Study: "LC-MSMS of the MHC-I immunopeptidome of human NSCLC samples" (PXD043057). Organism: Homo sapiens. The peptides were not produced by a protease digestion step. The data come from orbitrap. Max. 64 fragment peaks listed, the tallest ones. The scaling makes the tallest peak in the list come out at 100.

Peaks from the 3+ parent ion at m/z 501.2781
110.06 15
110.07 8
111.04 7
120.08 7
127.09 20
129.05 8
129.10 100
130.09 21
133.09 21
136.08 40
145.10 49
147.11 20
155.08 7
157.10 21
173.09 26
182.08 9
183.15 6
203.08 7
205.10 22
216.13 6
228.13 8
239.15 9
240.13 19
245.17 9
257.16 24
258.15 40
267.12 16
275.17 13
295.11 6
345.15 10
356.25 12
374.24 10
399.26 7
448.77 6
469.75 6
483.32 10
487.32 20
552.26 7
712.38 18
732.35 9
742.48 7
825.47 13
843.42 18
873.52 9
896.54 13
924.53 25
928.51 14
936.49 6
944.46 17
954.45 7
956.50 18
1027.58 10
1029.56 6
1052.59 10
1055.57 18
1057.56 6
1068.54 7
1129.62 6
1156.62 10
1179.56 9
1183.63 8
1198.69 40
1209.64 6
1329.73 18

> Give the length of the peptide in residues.
Residue count: 12.

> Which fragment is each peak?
{"y1": 147.11, "y2": 275.17, "y3": 374.24, "y4": 487.32, "y9": 1198.69, "y10": 1329.73, "b2": 173.09, "y1-H2O": 129.10, "y1-NH3": 130.09, "y2-H2O": 257.16, "y2-NH3": 258.15, "b2-H2O": 155.08, "b10-H2O": 1209.64, "a2": 145.10, "MYTR internal": 552.26, "immonium Y": 136.08}

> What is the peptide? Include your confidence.
1. ATMYTRYKIVQK | very high

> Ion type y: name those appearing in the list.
y1, y2, y3, y4, y9 and y10.

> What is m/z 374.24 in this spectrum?
For m/z 374.24, the assignment is y3: the last 3 residues (VQK), charge 1+.